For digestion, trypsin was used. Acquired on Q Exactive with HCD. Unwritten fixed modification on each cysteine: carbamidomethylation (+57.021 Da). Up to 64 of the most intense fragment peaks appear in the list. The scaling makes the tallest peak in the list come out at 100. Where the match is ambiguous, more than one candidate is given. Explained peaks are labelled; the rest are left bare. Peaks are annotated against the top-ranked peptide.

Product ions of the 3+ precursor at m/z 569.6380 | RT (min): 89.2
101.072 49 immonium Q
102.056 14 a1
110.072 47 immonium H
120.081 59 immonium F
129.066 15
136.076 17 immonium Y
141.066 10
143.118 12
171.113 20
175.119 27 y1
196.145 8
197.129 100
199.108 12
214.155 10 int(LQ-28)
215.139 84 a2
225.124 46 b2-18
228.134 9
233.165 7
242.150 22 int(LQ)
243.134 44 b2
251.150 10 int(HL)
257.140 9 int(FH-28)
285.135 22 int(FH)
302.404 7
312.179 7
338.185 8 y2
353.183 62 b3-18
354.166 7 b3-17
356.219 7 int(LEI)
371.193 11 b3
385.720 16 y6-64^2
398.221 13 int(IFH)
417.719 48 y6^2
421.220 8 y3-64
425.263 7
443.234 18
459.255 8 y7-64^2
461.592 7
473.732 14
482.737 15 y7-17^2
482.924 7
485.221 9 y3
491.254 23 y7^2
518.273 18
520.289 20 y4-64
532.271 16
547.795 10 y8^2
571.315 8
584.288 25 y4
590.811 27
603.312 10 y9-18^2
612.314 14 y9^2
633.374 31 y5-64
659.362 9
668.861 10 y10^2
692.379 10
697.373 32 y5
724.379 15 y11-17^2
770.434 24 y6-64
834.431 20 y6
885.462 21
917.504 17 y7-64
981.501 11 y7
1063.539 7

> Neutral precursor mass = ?
(m/z − 1.00728) × 3 = 1705.892 Da.

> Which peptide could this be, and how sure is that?
* ELQLEIFHLVM[Oxidation]YR - confident, 99%